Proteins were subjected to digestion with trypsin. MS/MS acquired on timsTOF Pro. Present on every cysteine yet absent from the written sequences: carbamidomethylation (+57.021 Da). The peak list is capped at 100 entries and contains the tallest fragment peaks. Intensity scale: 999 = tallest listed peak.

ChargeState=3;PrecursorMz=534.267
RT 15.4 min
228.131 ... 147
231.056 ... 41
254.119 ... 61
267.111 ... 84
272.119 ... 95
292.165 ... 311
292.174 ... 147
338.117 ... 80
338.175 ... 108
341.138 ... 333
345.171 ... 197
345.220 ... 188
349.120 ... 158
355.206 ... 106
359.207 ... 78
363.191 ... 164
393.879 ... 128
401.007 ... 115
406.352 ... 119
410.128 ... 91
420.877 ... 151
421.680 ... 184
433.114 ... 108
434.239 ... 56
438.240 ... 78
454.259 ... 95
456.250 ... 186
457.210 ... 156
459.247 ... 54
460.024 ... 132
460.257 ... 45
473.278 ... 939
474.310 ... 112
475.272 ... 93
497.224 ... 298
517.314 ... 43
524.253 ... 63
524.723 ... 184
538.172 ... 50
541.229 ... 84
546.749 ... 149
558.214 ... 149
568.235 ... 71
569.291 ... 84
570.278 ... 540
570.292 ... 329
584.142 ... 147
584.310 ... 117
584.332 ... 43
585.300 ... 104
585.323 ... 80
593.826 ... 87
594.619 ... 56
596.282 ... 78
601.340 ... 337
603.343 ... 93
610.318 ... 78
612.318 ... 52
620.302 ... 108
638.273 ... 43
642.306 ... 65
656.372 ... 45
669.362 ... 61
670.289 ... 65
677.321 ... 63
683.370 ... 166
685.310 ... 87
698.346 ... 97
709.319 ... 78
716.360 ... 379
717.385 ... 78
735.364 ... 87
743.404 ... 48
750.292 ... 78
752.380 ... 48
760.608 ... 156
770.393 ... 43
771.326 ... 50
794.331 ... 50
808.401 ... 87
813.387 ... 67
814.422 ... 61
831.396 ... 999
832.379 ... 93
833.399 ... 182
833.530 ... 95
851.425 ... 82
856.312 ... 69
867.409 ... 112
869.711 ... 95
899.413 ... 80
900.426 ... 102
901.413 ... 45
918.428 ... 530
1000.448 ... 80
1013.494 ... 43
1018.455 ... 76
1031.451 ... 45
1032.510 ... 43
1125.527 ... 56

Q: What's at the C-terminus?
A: Arginine, written R.

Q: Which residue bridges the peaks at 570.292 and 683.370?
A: The gap equals 113.078 and corresponds to leucine or isoleucine (L/I), which has a residue mass of 113.084.

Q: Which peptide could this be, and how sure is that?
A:
1. TKDPQLSDDQQAVR | firm

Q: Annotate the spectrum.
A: [(345.171, "b3"), (345.220, "y3"), (456.250, "y4-17"), (473.278, "y4"), (570.292, "b5"), (584.310, "y5-17"), (601.340, "y5"), (620.302, "y11-17(2+)"), (677.321, "y12-18(2+)"), (683.370, "b6"), (698.346, "y6-18"), (716.360, "y6"), (752.380, "b7-18"), (770.393, "b7"), (813.387, "y7-18"), (831.396, "y7"), (867.409, "b8-18"), (900.426, "y8-18"), (901.413, "y8-17"), (918.428, "y8"), (1000.448, "b9"), (1013.494, "y9-18")]